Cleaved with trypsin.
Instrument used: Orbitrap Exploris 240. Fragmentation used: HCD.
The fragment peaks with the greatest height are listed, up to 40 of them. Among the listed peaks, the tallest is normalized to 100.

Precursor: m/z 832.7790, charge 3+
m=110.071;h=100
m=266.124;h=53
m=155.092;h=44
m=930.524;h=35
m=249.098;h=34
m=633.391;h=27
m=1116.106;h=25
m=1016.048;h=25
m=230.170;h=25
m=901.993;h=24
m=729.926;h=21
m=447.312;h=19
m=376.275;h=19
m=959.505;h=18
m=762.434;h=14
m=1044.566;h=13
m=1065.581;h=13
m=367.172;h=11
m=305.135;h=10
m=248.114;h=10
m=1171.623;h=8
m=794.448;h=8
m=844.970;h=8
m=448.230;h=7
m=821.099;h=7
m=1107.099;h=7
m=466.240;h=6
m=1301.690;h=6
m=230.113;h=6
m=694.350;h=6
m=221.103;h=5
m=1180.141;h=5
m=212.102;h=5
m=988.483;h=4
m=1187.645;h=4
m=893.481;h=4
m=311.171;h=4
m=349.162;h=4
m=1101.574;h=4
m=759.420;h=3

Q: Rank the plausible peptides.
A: {"HQTVLDNTEGK(tmt)NPAEWAK(tmt)": "99%"}

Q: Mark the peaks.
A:
mz,ion
110.071,imm(H)
212.102,int(NP)
230.113,int(QT)
230.170,whole tag
248.114,b2-18
249.098,b2-17
266.124,b2
349.162,b3-18
367.172,b3
376.275,y1
447.312,y2
448.230,b4-18
466.240,b4
633.391,y3
694.350,b6
729.926,y9^2
762.434,y4
794.448,y10^2
844.970,y11^2
893.481,y12-17^2
901.993,y12^2
930.524,y6
959.505,y13^2
1016.048,y14^2
1044.566,y7
1065.581,y15^2
1107.099,y16-18^2
1116.106,y16^2
1171.623,y17-17^2
1180.141,y17^2

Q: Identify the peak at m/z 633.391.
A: The signal at m/z 633.391 is annotated y3: the last 3 residues (WAK), charge 1+.

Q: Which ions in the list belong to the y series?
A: y1, y2, y3, y4, y6, y7, y9, y10, y11, y12, y13, y14, y15, y16 and y17.

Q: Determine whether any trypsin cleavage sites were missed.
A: Cleavage was missed after K11, for a total of 1.

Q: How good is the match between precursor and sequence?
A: Theory gives m/z 832.7798; the error is then -0.9 ppm.